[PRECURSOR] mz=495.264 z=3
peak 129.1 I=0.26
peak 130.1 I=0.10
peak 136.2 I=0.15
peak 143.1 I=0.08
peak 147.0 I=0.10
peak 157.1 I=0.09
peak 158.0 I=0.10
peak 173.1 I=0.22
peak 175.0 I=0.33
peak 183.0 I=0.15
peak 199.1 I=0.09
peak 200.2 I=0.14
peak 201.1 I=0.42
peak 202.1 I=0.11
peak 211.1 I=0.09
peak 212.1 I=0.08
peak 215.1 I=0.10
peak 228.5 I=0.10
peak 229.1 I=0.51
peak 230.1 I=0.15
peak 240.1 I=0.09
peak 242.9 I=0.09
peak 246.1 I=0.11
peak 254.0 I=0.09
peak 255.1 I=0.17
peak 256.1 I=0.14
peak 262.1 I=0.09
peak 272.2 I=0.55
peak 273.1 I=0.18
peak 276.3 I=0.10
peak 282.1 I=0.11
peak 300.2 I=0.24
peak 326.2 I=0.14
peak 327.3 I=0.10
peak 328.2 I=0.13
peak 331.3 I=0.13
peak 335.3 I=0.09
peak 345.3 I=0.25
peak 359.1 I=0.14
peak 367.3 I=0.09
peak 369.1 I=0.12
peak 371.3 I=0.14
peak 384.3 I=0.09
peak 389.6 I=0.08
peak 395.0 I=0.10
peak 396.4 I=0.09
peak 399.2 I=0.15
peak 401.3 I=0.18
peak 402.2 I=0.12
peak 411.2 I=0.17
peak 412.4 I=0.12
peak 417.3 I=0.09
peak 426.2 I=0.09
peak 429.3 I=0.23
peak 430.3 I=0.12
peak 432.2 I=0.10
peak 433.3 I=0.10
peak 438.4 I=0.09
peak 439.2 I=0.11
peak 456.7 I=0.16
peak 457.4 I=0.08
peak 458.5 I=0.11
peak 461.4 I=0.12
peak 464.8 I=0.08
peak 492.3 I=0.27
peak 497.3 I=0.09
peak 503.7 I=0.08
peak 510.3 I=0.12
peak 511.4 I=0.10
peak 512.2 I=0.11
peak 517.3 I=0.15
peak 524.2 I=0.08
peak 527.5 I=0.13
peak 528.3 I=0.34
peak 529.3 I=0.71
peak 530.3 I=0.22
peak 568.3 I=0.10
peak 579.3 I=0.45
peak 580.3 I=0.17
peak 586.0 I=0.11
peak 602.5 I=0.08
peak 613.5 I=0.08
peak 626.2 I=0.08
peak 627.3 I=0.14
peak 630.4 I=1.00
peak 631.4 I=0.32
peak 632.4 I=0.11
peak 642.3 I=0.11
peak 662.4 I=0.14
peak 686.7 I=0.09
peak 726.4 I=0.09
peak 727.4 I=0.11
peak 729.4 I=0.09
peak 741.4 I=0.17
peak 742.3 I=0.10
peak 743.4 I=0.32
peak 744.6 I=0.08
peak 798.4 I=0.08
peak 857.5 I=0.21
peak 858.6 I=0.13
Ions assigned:
175.0  y1
272.2  y2
401.3  y3
529.3  y4
630.4  y5
743.4  y6
857.5  y7
579.3  y10^2
229.1  b2
328.2  b3
528.3  b5
627.3  b6
741.4  b7
371.3  b7^2
157.1  y1-H2O
255.1  y2-NH3
211.1  b2-H2O
510.3  b5-H2O
201.1  a2
300.2  a3
530.3  y4 13C
631.4  y5 13C
742.3  b7 13C
858.6  y7 13C
Putative peptide: VEVEAVNITQEPR, 0.99
Theoretical neutral mass: 1482.7678 Da; Intensity explained: 44%; Cleavages seen: 10 of 12; Taxon: Homo sapiens; Neutral mass: 1482.770 Da; Order not shown by the fragments: V1-E2, E4-A5

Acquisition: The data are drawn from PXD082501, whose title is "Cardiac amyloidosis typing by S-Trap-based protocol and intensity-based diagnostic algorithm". Species sampled: Homo sapiens. Sample details: material: endomyocardial biopsy, amyloid-rich microdissected area; clinical group: cardiac amyloidosis; extract: S-Trap tryptic digest. Peptides were produced with trypsin as the protease. The peptide ions were fragmented by HCD; the mass spectrometer was Orbitrap Fusion. Low-resolution MS/MS; allow 0.5 m/z on fragment masses.